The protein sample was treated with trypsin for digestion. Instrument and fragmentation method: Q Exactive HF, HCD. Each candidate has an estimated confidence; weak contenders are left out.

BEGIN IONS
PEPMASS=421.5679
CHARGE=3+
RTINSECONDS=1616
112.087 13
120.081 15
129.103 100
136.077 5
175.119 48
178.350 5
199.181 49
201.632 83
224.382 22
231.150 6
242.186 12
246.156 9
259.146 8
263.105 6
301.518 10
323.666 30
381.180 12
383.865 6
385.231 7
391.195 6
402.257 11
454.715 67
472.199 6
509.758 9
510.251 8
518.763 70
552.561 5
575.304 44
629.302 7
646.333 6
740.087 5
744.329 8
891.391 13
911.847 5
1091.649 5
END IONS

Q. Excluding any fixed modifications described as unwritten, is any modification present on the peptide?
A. No reportable modification.

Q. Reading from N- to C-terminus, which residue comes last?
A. Arginine, written R.

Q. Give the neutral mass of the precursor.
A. It comes to 1261.682 Da, via (m/z − 1.00728) × 3.

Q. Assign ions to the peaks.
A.
201.632: y(3)(2+)
518.763: y(8)(2+)
454.715: y(7)(2+)
199.181: a(2)
175.119: y(1)
575.304: y(9)(2+)
323.666: y(5)(2+)
120.081: imm. F
891.391: y(7)-NH3
112.087: imm. R-NH3
381.180: y(6)(2+)
242.186: internal LK
402.257: y(3)
509.758: y(8)-H2O(2+)
744.329: y(6)-NH3
259.146: y(4)(2+)
510.251: y(8)-NH3(2+)
385.231: y(3)-NH3
629.302: y(5)-NH3
263.105: internal FD
646.333: y(5)
391.195: internal KFD

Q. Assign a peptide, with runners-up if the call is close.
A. ILKFDEDARR, firm

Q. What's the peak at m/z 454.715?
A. mz=454.715; ion=y(7)(2+); description=the last 7 residues (FDEDARR), charge 2+

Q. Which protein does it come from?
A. Chaperonin GroEL (groL, A0ABY6IDB0), residues 4 to 13.

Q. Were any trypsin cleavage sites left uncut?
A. The missed-cleavage count is 2, with no cut after K3 and R9.